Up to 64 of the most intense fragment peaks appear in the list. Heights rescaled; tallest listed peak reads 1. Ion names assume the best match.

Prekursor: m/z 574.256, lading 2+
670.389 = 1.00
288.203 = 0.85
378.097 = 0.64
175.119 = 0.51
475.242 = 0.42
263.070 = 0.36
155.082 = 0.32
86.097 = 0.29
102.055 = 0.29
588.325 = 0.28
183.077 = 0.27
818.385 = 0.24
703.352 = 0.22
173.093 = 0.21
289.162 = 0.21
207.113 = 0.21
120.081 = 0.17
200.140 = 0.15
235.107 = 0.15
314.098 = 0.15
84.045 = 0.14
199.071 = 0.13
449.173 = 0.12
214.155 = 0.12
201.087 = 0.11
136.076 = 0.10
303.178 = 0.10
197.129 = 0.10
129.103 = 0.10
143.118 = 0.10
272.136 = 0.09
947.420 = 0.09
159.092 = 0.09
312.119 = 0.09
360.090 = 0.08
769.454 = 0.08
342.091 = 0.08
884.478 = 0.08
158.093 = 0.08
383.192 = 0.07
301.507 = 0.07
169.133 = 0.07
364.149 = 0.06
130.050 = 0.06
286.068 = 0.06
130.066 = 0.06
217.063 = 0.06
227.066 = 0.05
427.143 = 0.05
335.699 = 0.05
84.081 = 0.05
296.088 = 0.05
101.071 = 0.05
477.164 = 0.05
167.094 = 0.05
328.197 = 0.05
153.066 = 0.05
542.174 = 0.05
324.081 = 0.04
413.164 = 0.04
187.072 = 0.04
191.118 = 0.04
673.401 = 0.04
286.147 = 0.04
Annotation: y1+ +R at 175.119 | y2+ +N at 289.162 | y3+ +W at 475.242 | y4+ +L at 588.325 | y5+ +D at 703.352 | y6+ +D at 818.385 | y7+ +E at 947.420 | b2+ +EA at 201.087 | y1-NH3+ at 158.093 | y2-NH3+ at 272.136 | b2-H2O+ at 183.077 | b3-H2O+ at 312.119 | b4-H2O+ at 427.143 | b5-H2O+ at 542.174 | a1+ at 102.055 | a2+ at 173.093 | imm(E-H2O) at 84.045 | imm(L/I) at 86.097 | imm(W) at 159.092
Best hit: EAEDDLWNR (high)
Elemental formula: C48H70N14O19; Share of listed intensity explained: 37%; Bonds covered: 7 of 8; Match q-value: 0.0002; From protein: DUF349 domain-containing protein (OGH68_06205, A0ABY6I2P8); Location: 241-249; Protein's organism: Streptomyces peucetius; Precursor neutral mass: 1146.497 Da; Residues whose order the peaks leave open: E1-A2

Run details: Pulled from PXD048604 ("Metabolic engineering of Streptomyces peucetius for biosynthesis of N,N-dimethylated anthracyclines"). The sample material stems from Streptomyces peucetius subsp. caesius. Biomass lysed in SDS buffer, chloroform-methanol precipitation, RapiGest, DTT/iodoacetamide, trypsin digestion, StageTip C18 desalting; nanoLC (HSS T3 C18) on Q Exactive HF, positive DDA, MaxQuant LFQ. The digesting enzyme was trypsin. Spectra from Q Exactive HF, fragmentation method HCD.